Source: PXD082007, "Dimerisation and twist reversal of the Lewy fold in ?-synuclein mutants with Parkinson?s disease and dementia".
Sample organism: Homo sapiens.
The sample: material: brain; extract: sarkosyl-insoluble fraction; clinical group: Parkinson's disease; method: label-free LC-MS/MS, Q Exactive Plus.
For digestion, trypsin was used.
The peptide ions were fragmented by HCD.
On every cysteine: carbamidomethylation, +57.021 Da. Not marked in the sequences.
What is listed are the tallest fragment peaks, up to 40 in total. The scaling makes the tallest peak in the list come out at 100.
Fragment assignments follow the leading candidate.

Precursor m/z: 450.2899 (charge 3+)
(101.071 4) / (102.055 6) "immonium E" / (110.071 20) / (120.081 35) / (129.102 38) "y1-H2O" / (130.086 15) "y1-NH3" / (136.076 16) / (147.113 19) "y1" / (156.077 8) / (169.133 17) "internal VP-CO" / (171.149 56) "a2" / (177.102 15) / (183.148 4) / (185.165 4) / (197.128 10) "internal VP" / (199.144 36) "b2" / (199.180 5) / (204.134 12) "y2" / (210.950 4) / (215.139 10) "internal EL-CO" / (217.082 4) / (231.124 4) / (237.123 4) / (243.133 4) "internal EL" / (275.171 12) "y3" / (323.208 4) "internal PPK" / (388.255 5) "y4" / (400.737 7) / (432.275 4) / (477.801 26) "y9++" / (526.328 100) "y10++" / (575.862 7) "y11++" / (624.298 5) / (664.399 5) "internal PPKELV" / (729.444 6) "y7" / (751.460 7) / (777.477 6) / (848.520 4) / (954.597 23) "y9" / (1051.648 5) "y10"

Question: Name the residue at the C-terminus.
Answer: K = lysine.

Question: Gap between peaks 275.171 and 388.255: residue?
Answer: gap=113.084; residue=leucine or isoleucine (L/I); residue mass=113.084

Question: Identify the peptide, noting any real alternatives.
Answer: VVVPPKELVLAGK
Estimated probability: 0.99

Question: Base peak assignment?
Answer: m/z 526.328 is y10++: the last 10 residues (PPKELVLAGK), charge 2+.

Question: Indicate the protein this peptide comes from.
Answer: Dynactin subunit 4 (DCTN4, Q9UJW0), residues 358 to 370.